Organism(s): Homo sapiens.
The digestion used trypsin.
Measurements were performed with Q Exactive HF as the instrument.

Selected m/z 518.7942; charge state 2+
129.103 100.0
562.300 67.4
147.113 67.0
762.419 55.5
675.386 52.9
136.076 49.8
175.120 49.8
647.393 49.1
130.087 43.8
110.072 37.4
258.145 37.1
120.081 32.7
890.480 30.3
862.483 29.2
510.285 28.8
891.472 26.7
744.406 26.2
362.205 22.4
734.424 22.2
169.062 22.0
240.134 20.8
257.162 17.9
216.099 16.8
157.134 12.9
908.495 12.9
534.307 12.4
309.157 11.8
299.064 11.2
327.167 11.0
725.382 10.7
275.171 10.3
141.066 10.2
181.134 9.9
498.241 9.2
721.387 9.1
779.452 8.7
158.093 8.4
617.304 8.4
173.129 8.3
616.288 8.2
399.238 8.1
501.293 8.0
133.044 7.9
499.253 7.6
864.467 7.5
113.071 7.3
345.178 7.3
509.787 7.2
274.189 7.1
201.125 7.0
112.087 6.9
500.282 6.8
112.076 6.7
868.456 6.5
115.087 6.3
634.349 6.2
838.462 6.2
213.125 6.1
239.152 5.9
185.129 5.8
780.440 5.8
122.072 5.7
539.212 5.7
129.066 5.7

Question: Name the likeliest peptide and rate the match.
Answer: [+42.0106]-RLSYISQK
Est. probability: 0.85

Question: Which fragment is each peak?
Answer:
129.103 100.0 y1-18
562.300 67.4 b4
147.113 67.0 y1
762.419 55.5 b6
675.386 52.9 b5
136.076 49.8 imm(Y)
175.120 49.8 unknown
647.393 49.1 a5
130.087 43.8 y1-17
110.072 37.4 unknown
258.145 37.1 y2-17
120.081 32.7 unknown
890.480 30.3 b7
862.483 29.2 a7
510.285 28.8 p-17(2+)
891.472 26.7 unknown
744.406 26.2 b6-18
362.205 22.4 y3
734.424 22.2 a6
169.062 22.0 unknown
240.134 20.8 unknown
257.162 17.9 y2-18
216.099 16.8 SQ internal
157.134 12.9 unknown
908.495 12.9 unknown
534.307 12.4 a4
309.157 11.8 unknown
299.064 11.2 unknown
327.167 11.0 unknown
725.382 10.7 y6
275.171 10.3 y2
141.066 10.2 unknown
181.134 9.9 unknown
498.241 9.2 unknown
721.387 9.1 unknown
779.452 8.7 unknown
158.093 8.4 unknown
617.304 8.4 unknown
173.129 8.3 LS-28 internal
616.288 8.2 unknown
399.238 8.1 b3
501.293 8.0 unknown
133.044 7.9 unknown
499.253 7.6 unknown
864.467 7.5 unknown
113.071 7.3 unknown
345.178 7.3 y3-17
509.787 7.2 p-18(2+)
274.189 7.1 unknown
201.125 7.0 LS internal
112.087 6.9 imm(R-17)
500.282 6.8 unknown
112.076 6.7 unknown
868.456 6.5 unknown
115.087 6.3 unknown
634.349 6.2 unknown
838.462 6.2 y7
213.125 6.1 unknown
239.152 5.9 unknown
185.129 5.8 unknown
780.440 5.8 unknown
122.072 5.7 unknown
539.212 5.7 unknown
129.066 5.7 unknown

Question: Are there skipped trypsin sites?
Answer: 1 altogether: after R1.